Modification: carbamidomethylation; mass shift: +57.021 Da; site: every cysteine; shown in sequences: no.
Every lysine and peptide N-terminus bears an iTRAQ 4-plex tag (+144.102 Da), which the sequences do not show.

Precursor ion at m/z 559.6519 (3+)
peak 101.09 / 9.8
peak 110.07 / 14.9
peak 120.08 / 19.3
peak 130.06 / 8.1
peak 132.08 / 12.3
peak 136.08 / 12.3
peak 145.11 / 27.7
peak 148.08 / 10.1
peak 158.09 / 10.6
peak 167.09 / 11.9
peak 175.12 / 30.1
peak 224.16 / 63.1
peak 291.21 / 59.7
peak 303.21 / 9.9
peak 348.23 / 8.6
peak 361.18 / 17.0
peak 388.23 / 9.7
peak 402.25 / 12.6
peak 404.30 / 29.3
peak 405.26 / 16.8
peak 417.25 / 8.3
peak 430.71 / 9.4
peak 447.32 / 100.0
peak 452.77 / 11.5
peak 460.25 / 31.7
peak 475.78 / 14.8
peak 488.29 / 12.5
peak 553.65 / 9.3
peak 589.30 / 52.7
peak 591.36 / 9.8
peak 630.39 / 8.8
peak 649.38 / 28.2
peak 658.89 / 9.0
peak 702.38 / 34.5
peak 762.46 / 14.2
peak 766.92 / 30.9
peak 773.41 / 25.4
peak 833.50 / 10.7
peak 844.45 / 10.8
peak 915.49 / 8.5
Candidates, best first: {"SEVELAAALSDKR": "almost certain"}
Calculated mass: 1675.9348 Da | Mass error: -0.6 ppm | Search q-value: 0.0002 | Protein match: Lamin-B2 (LMNB2, Q03252) | Position in protein: 159-171 | Neutral mass: 1675.934 Da | Residues the ladder does not order: S1-E2, S10-D11
Assignments: [(145.11, "cleaved tag"), (158.09, "y1-NH3"), (175.12, "y1"), (224.16, "y2++"), (361.18, "b2"), (388.23, "internal DK"), (417.25, "y6++"), (447.32, "y2"), (452.77, "y7++"), (460.25, "b3"), (488.29, "y8++"), (553.65, "prec-H2O+++"), (589.30, "b4"), (649.38, "y4"), (658.89, "y11++"), (702.38, "b5"), (762.46, "y5"), (773.41, "b6"), (833.50, "y6"), (844.45, "b7"), (915.49, "b8")]

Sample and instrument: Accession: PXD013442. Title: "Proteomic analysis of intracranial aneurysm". The sample was prepared from Homo sapiens. Sample details: material: brain vessel tissue; groups in itraq mix: control and three intracranial aneurysm subgroups (pooled). Digest: trypsin. Precursors were fragmented using HCD; instrument: LTQ Orbitrap.